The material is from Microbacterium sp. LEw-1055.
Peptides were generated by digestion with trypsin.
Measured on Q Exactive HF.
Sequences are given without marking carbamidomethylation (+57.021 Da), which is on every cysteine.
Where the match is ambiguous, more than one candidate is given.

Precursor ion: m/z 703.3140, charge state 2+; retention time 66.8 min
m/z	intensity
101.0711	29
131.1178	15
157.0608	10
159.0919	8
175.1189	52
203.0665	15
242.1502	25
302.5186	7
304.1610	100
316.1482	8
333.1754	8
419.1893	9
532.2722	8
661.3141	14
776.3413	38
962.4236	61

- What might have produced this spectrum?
  1. SDLQWDEIDER [0.99]

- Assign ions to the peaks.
  175.1189: y1 | 304.1610: y2 | 419.1893: y3 | 532.2722: y4 | 661.3141: y5 | 776.3413: y6 | 962.4236: y7 | 203.0665: b2 | 316.1482: b3 | 242.1502: int. LQ | 101.0711: Imm-Q | 159.0919: Imm-W